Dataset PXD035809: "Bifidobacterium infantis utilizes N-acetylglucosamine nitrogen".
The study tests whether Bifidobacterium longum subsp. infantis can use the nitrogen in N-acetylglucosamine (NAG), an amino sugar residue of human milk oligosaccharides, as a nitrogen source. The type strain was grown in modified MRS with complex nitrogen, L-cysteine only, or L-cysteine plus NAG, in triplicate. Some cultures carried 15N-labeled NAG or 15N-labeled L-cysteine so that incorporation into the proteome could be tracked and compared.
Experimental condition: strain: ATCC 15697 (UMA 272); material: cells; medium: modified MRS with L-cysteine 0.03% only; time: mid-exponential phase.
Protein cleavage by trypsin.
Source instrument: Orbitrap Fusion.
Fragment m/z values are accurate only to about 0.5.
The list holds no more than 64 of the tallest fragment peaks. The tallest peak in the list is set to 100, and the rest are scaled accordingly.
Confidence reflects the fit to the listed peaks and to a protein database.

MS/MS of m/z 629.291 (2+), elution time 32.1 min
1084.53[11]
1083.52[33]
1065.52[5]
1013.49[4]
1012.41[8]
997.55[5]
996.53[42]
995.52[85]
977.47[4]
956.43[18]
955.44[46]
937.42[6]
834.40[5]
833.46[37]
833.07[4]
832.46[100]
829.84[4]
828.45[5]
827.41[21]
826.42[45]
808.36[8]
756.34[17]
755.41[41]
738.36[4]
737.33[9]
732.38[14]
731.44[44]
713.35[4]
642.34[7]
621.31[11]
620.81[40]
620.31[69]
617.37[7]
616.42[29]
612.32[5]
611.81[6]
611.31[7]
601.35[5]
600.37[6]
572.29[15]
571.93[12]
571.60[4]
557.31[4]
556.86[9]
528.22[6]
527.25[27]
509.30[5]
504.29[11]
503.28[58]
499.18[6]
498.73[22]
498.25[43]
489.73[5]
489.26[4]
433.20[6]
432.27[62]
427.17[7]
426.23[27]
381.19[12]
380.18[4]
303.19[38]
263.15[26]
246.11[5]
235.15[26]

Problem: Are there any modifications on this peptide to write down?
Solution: None to report.

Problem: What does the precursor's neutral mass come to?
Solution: 1256.567 Da; that is (m/z − 1.00728) times 2.

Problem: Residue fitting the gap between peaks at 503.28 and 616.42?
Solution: The spacing comes out at 113.14. That corresponds to leucine or isoleucine (L/I), residue mass 113.08.

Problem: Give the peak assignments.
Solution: y3 (303.19), y4 (432.27), y5 (503.28), y6 (616.42), y7 (731.44), y8 (832.46), y9 (995.52), y9++ (498.25), y10++ (571.93), b2 (263.15), b3 (426.23), b4 (527.25), b5 (642.34), b6 (755.41), b7 (826.42), b8 (955.44), b9 (1012.41), b10 (1083.52), y7-H2O (713.35), y9-H2O (977.47), b4-H2O (509.30), b6-H2O (737.33), b7-H2O (808.36), b8-H2O (937.42), b10-H2O (1065.52), a2 (235.15), precursor-H2O++ (620.31), b3 iso1 (427.17), y4 iso1 (433.20), y5 iso1 (504.29), b4 iso1 (528.22), y6 iso1 (617.37), y7 iso1 (732.38), b6 iso1 (756.34), b7 iso1 (827.41), b8 iso1 (956.43), y9 iso1 (996.53), b9 iso1 (1013.49), b10 iso1 (1084.53)

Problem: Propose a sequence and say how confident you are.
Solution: DFYTDLAEGAR
Confidence: high, 99%
Other possibilities: nothing close

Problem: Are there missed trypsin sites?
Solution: None.